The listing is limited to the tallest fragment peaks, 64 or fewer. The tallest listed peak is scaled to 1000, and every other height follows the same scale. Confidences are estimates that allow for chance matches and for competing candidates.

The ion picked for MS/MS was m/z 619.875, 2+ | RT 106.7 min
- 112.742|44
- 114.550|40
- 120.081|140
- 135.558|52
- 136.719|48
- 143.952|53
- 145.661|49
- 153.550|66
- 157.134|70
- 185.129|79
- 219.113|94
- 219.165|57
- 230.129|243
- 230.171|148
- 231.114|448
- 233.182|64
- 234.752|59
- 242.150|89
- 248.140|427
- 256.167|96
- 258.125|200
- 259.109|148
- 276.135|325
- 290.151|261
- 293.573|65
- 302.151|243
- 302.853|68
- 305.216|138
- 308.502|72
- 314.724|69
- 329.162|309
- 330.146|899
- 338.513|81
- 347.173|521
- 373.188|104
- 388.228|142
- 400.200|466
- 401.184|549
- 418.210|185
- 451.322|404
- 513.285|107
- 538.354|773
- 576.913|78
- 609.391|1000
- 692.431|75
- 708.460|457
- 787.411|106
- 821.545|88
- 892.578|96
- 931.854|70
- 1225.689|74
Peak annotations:
451.32 y1
538.35 y2
609.39 y3
708.46 y4
821.55 y5
892.58 y6
276.14 b2
347.17 b3
418.21 b4
258.13 b2-H2O
259.11 b2-NH3
329.16 b3-H2O
330.15 b3-NH3
400.20 b4-H2O
401.18 b4-NH3
513.29 b5-H2O
248.14 a2
157.13 internal-AL-CO
185.13 internal-AL
219.11 internal-FA
256.17 internal-AAL
290.15 internal-FAA
120.08 immonium F
305.22 cleaved tag
Putative peptide: QFAALVASK(+304.21)
How sure: 0.99
Source protein: 26S proteasome non-ATPase regulatory subunit 1 (Psmd1, Q3TXS7)
Observed mass: 1237.735 Da

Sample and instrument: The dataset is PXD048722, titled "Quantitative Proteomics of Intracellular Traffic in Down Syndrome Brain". The origin of the sample is Mus musculus. Digested with trypsin. Instrument: Orbitrap Fusion.